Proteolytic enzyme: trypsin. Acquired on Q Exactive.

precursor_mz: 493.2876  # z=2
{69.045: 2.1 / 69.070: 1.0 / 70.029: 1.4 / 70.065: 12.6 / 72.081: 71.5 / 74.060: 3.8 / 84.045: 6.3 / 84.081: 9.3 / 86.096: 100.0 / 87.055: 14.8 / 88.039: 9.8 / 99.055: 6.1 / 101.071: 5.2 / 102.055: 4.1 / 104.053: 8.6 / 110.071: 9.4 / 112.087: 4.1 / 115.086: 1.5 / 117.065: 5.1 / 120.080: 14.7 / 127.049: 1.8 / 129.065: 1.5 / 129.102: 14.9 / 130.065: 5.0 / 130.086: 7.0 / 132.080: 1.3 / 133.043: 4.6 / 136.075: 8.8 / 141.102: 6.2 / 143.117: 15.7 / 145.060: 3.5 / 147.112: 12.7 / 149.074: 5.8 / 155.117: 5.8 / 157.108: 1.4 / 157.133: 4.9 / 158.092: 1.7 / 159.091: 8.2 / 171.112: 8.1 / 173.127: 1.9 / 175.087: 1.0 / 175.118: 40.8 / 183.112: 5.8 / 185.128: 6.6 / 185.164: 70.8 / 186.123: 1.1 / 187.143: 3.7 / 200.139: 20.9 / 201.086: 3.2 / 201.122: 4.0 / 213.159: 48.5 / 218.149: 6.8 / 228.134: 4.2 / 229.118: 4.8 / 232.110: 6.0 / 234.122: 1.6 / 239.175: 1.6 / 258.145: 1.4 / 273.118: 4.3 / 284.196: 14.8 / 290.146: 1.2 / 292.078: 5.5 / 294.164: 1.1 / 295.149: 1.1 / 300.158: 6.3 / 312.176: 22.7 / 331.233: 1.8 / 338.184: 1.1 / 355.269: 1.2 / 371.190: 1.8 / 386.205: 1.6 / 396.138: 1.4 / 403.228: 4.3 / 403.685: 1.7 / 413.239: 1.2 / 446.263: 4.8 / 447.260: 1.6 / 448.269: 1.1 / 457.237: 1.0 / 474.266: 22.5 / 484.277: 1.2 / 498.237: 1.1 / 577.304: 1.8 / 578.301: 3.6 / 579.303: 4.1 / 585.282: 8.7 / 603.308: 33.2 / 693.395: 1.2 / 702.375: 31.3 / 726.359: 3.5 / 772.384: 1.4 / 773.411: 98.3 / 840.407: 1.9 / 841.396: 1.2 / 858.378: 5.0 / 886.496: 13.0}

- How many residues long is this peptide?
  Number of residues: 9.

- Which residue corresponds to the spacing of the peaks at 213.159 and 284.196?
  Gap 71.037: alanine (A), residue mass 71.037.

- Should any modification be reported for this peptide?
  The answer is no.

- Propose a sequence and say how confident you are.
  {"VLAVEALDR": "99%"}

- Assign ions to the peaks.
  {"imm(V)": 72.081, "imm(E-H2O)": 84.045, "imm(L/I)": 86.096, "imm(D)": 88.039, "imm(E)": 102.055, "imm(R-NH3)": 112.087, "int. AV-CO": 143.117, "y1-H2O": 157.108, "int. LA-CO": 157.133, "y1-NH3": 158.092, "int. AV": 171.112, "y1": 175.118, "int. LA": 185.128, "a2": 185.164, "int. EA": 201.086, "int. VE-CO": 201.122, "b2": 213.159, "int. VE": 229.118, "y2-NH3": 273.118, "b3": 284.196, "y2": 290.146, "int. AVEA": 371.190, "y3-NH3": 386.205, "y3": 403.228, "int. LAVE": 413.239, "y4-NH3": 457.237, "y4": 474.266, "p-H2O++": 484.277, "y5": 603.308, "y6": 702.375, "y7": 773.411, "y8": 886.496}

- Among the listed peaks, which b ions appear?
  b2 and b3.

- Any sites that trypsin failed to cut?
  No, none.